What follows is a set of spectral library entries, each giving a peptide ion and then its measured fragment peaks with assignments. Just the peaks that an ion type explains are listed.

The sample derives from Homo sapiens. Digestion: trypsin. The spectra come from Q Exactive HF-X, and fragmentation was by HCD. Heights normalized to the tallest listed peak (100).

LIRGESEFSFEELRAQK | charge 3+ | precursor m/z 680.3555
147.1124 92 y1+
485.2827 64 y4-NH3+
502.3060 26 y4+
510.7709 26 y8++
615.3935 32 y5+
674.6788 27 prec-NH3+++
744.4386 52 y6+
785.4142 100 b7+
847.4362 62 b14++
873.4691 64 y7+
932.4795 54 b8+
1001.4958 36 b9-H2O+
1019.5188 55 b9+
1020.5363 57 y8+
1107.5767 32 y9+
Reliability: 99%

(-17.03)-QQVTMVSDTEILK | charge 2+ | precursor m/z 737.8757
102.0552 16 E immonium
129.1021 100 y1-H2O+
147.1125 31 y1+
240.0973 48 b2+
260.1957 16 y2+
311.1705 19 a3+
339.1644 26 b3+
422.2028 94 b4-H2O+
440.2144 58 b4+
553.2433 24 b5-H2O+
805.4283 63 y7+
904.4937 54 y8+
1035.5298 22 y9+
1136.5842 19 y10+
Reliability: 99%